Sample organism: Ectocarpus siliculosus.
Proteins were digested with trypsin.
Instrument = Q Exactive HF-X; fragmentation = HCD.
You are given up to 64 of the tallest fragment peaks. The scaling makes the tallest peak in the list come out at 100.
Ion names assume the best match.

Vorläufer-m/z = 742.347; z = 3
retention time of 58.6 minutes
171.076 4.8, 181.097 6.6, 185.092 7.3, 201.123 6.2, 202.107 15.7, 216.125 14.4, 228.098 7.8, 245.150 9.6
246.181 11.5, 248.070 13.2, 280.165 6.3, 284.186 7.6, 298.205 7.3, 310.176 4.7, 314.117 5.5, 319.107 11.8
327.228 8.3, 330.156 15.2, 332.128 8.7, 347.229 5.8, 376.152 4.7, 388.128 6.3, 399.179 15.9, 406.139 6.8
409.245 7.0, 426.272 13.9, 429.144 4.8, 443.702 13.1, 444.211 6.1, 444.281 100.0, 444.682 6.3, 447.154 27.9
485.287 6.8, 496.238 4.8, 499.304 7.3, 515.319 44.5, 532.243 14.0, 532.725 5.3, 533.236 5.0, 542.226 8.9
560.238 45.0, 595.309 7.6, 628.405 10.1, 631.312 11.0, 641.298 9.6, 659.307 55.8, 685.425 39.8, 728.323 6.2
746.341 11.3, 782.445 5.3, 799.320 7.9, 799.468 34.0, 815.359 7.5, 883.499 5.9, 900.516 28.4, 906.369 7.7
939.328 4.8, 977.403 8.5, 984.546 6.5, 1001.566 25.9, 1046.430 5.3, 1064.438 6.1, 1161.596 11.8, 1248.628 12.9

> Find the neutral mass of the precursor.
The calculation (m/z − 1.00728) × 3 returns 2224.019 Da.

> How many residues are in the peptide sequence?
21 amino acid residues.

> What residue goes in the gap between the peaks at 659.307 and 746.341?
The spacing comes out at 87.034. That corresponds to serine (S), residue mass 87.032.

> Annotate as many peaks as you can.
185.092 = b2; 201.123 = internal-TV; 246.181 = y2; 248.070 = internal-SC(+57.02); 314.117 = b3-H2O; 319.107 = internal-SC(+57.02)A; 332.128 = b3; 347.229 = y3; 376.152 = internal-M(+15.99)DL; 406.139 = internal-SC(+57.02)AS; 426.272 = y4-H2O; 429.144 = b4-H2O; 444.281 = y4; 447.154 = b4; 496.238 = b5-CH4SO; 515.319 = y5; 532.243 = a5; 542.226 = b5-H2O; 560.238 = b5; 595.309 = b6-CH4SO; 628.405 = y6; 631.312 = a6; 641.298 = b6-H2O; 659.307 = b6; 685.425 = y7; 728.323 = b7-H2O; 746.341 = b7; 782.445 = y8-NH3; 799.468 = y8; 900.516 = y9; 906.369 = b8; 977.403 = b9; 1001.566 = y10; 1046.430 = b10-H2O; 1064.438 = b10; 1161.596 = y11; 1248.628 = y12

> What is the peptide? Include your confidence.
PSM(+15.99)DLVSC(+57.02)ASC(+57.02)TTNGLAPTVK
ID confidence: 98%

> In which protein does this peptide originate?
Glyceraldehyde-3-phosphate dehydrogenase (GAP, D7FSU9), residues 184 to 204.

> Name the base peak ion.
Ion y4 is the peak at m/z 444.281: the last 4 residues (PTVK), charge 1+.